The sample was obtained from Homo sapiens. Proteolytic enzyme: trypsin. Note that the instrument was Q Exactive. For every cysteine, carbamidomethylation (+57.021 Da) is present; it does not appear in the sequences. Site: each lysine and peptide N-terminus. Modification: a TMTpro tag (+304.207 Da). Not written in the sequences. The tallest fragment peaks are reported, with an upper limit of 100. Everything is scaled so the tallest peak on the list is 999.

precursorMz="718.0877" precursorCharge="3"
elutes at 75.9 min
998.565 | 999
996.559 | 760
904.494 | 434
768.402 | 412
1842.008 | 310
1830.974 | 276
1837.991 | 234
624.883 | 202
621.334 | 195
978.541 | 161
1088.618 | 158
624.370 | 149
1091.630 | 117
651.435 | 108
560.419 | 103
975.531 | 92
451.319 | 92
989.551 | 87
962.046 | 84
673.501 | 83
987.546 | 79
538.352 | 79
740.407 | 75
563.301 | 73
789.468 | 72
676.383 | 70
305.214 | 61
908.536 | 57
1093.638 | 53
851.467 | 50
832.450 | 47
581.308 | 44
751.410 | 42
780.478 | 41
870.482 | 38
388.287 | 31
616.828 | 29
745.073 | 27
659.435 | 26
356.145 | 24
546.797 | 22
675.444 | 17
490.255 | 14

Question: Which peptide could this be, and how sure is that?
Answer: EELIDAIRQELSK (confident)

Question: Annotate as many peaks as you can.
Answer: y1+ +K = 451.319, y2+ +S = 538.352, y3+ +L = 651.435, y4+ +E = 780.478, y5+ +Q = 908.536, y8++ +AIR = 624.883, b2+ +EE = 563.301, b3+ +L = 676.383, b4+ +I = 789.468, b5+ +D = 904.494, b6+ +A = 975.531, b7+ +I = 1088.618, b10++ +RQE = 751.410, b12++ +LS = 851.467, intact tag = 305.214

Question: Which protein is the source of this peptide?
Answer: Protein enabled homolog (ENAH, Q8N8S7), residues 575 to 587.

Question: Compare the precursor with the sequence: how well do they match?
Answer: Theoretical m/z = 718.0872, thus error = +0.8 ppm.

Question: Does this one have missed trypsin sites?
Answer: 1 found, after R8.